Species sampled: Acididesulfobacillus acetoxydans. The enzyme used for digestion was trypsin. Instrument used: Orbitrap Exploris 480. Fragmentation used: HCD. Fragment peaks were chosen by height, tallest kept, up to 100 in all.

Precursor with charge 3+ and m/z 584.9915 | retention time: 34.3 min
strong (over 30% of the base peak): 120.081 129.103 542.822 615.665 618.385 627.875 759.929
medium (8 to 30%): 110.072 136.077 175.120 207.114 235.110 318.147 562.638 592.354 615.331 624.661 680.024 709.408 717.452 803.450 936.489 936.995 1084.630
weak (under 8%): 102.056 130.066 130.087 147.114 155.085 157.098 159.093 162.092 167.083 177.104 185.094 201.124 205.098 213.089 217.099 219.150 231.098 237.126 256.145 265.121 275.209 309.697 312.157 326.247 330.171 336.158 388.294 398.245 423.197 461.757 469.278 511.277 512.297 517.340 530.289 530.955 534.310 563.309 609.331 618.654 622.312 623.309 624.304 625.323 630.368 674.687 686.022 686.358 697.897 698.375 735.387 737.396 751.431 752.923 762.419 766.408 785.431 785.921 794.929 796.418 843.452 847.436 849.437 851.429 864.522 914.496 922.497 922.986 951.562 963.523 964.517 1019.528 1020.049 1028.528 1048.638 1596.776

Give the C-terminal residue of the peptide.
Arginine, R.

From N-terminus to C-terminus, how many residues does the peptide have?
The peptide has 15 residues.

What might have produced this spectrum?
{"FSTYAVPMIIGEIRR": "99%"}

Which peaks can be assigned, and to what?
| m/z | ion |
|---|---|
| 175.120 | y1 |
| 630.368 | y5 |
| 1084.630 | y9 |
| 542.822 | y9++ |
| 592.354 | y10++ |
| 627.875 | y11++ |
| 709.408 | y12++ |
| 759.929 | y13++ |
| 803.450 | y14++ |
| 235.110 | b2 |
| 336.158 | b3 |
| 534.310 | y9-NH3++ |
| 794.929 | y14-NH3++ |
| 217.099 | b2-H2O |
| 318.147 | b3-H2O |
| 207.114 | a2 |
| 237.126 | TY-CO internal |
| 265.121 | TY internal |
| 512.297 | PMIIG internal |
| 102.056 | imm E |
| 120.081 | imm F |
| 136.077 | imm Y |

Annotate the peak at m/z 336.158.
The peak at m/z 336.158 belongs to b3, i.e. the first 3 residues (FST), charge 1+.

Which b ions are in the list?
b2 and b3.